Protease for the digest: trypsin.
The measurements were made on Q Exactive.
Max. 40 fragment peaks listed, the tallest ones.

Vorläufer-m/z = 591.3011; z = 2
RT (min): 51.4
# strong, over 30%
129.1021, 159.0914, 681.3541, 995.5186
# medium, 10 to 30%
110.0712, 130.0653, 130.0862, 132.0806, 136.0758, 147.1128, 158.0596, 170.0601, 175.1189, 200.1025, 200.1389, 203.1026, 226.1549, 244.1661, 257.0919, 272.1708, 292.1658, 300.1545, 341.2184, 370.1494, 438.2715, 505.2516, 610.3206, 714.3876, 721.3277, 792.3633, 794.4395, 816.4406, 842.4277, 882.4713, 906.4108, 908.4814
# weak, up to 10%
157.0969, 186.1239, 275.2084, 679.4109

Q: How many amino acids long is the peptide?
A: A total of 10 residues.

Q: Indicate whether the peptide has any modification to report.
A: No, none.

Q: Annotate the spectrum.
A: y1 147.1128, y2 275.2084, y3 438.2715, y5 610.3206, y6 681.3541, y7 794.4395, y8 908.4814, y9 995.5186, y1-H2O 129.1021, y1-NH3 130.0862, b3-H2O 370.1494, immonium Y 136.0758, immonium W 159.0914

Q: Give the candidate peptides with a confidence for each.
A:
1) WSNLAGDYKK - 0.99

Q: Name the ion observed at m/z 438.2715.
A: Identity of m/z 438.2715: y3 - the last 3 residues (YKK), charge 1+.

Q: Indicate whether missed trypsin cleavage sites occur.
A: The peptide has 1, after K9.